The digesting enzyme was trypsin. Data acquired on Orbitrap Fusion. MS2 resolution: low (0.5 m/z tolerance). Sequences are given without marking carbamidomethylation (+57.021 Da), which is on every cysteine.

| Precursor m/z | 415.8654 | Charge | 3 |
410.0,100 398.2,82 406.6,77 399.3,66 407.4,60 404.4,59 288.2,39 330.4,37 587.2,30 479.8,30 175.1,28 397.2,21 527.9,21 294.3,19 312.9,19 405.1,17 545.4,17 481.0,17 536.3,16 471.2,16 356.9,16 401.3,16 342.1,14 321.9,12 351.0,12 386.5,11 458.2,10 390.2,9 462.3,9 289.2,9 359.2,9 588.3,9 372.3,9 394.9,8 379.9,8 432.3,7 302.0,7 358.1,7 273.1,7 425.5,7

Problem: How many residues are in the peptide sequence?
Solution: The peptide has 10 residues.

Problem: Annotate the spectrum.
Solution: 175.1 = y(1); 288.2 = y(2); 273.1 = y(4) 2+; 330.4 = y(5) 2+; 394.9 = y(6) 2+; 401.3 = b(3); 458.2 = b(4); 587.2 = b(5); 294.3 = b(5) 2+; 351.0 = b(6) 2+; 479.8 = b(8) 2+; 342.1 = b(6)-H2O 2+; 536.3 = b(9) 2+ or y(9)-H2O 2+; 545.4 = y(9) 2+ or y(4); 410.0 = precursor-H2O 3+; 588.3 = b(5) M+1

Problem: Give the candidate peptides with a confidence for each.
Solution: {"RDEGENQEIR": "99%"}

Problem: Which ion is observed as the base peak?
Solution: The annotation at m/z 410.0 is precursor-H2O 3+, which stands for the whole peptide after loss of water.